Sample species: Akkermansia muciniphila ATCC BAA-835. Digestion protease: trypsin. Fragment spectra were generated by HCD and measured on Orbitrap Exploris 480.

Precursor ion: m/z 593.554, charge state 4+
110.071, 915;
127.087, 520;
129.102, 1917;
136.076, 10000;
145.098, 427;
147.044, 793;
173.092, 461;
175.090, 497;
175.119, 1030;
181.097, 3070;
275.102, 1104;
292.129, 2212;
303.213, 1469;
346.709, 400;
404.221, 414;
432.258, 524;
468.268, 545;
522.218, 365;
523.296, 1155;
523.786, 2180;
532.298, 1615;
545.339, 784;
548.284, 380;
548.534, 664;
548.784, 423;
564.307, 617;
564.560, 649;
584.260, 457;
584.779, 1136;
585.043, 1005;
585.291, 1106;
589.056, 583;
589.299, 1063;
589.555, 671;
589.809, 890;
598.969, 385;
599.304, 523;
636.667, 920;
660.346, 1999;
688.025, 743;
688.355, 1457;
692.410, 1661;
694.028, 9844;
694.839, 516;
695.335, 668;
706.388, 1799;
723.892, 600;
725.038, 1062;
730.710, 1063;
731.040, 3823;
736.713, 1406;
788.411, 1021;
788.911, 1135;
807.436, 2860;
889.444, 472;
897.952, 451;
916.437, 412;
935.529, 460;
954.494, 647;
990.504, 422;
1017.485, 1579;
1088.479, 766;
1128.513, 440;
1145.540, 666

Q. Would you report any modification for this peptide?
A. No modifications to list.

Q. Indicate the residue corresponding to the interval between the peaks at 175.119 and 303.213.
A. It works out to 128.094, which fits lysine (K) (residue mass 128.095).

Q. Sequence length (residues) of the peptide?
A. It has 19 residues.

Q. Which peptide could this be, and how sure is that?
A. {"YQTALTRTEEDQKDFLEKR": "99%"}

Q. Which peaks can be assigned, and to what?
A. y1 = 175.12, y2 = 303.21, y3 = 432.26, y4 = 545.34, y5 = 692.41, y5^2 = 346.71, y6 = 807.44, y6^2 = 404.22, y7 = 935.53, y7^2 = 468.27, y8^2 = 532.30, y9^2 = 589.81, y14^2 = 897.95, y14^3 = 598.97, y15^2 = 954.49, y15^3 = 636.67, y16^3 = 660.35, y17^3 = 694.03, y18^3 = 736.71, b2 = 292.13, y8-H2O^2 = 523.30, y8-NH3^2 = 523.79, y14-NH3^2 = 889.44, b2-NH3 = 275.10, p-H2O^4 = 589.06, p-NH3^4 = 589.30, internal-TA-CO = 145.10, internal-TA = 173.09, imm. Y = 136.08, p-NH3^4 iso1 = 589.56, y14^3 iso1 = 599.30

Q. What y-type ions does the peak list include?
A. y1, y2, y3, y4, y5, y6, y7, y8, y9, y14, y15, y16, y17 and y18.

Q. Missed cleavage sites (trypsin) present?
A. Yes: after R7, K13 and K18 (3 in all).

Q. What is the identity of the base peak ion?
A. The signal at m/z 136.076 corresponds to imm. Y, namely the immonium ion of tyrosine.

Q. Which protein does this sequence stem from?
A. HlyD family efflux transporter periplasmic adaptor subunit (Amuc_0694, B2UPZ6), residues 115 to 133.